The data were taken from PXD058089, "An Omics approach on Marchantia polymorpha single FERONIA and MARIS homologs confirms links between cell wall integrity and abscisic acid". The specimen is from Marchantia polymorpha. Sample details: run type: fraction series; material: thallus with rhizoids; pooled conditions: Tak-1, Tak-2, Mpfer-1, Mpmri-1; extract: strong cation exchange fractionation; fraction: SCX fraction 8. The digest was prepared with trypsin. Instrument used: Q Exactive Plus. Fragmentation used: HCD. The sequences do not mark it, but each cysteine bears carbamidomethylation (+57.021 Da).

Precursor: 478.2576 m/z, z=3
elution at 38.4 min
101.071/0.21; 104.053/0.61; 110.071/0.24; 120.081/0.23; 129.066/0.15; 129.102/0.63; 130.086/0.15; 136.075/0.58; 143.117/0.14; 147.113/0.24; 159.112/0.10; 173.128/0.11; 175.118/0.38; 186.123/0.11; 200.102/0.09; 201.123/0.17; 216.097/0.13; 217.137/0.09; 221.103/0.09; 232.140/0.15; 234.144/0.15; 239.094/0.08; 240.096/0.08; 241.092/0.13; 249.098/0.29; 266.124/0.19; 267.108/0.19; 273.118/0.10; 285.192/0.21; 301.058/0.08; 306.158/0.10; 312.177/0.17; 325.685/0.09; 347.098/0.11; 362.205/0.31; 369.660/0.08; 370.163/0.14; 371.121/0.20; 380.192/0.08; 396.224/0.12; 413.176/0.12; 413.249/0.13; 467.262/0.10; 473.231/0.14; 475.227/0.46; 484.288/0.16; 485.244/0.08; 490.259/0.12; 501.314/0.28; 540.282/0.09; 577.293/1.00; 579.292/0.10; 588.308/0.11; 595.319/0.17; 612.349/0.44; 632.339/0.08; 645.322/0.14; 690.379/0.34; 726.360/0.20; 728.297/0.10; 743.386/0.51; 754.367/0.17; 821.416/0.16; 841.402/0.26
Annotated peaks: [(147.11, "y1 +K"), (234.14, "y2 +S"), (362.21, "y4 +GA"), (490.26, "y5 +Q"), (577.29, "y6 +S"), (690.38, "y7 +I"), (821.42, "y8 +M"), (186.12, "b2 +KG"), (413.25, "b4 +IN"), (484.29, "b5 +A"), (612.35, "b6 +Q"), (743.39, "b7 +M"), (129.10, "y1-H2O"), (130.09, "y1-NH3"), (473.23, "y5-NH3"), (396.22, "b4-NH3"), (467.26, "b5-NH3"), (595.32, "b6-NH3"), (726.36, "b7-NH3"), (216.10, "int GAS"), (273.12, "int SQG"), (101.07, "immonium Q"), (104.05, "immonium M")]
Suggested sequence: KGINAQMISQGASK, 99%
Error: +0.4 ppm | Cleavages seen: 10 of 13 | Observed mass: 1431.751 Da | Residues whose order the peaks leave open: K1-G2, I3-N4, G11-A12